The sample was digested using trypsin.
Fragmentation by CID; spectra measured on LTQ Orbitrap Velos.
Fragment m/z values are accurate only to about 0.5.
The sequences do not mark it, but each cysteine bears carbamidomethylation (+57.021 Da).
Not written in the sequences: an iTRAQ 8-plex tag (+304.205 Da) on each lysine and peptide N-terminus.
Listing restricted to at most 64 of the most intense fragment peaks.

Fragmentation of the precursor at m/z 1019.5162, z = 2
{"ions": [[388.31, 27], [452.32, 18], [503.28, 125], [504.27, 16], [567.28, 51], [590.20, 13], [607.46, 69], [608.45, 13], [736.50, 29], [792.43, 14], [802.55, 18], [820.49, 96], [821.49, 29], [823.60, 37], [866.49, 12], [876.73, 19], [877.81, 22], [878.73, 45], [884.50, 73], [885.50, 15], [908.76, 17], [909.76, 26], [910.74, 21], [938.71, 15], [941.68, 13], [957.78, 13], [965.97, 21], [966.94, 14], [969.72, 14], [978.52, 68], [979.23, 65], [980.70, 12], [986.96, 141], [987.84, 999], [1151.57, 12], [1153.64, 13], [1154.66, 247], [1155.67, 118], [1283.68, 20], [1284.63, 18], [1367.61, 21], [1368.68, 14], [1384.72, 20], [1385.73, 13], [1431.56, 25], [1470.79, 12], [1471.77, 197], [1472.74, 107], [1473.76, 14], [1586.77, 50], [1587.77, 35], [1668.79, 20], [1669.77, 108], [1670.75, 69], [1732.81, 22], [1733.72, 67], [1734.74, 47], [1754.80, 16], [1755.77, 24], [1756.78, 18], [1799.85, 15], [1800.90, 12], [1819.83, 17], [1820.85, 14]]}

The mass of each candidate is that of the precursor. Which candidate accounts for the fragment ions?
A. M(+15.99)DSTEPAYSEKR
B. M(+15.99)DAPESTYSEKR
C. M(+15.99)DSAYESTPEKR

Candidate A, M(+15.99)DSTEPAYSEKR.

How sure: 99%
Annotated peaks: [(607.46, "y2"), (736.50, "y3"), (823.60, "y4"), (1154.66, "y7"), (1283.68, "y8"), (1471.77, "y10"), (1586.77, "y11"), (452.32, "b1"), (567.28, "b2"), (884.50, "b5"), (1431.56, "b10"), (608.45, "y2 13C"), (885.50, "b5 13C"), (1155.67, "y7 13C"), (1472.74, "y10 13C"), (1587.77, "y11 13C")]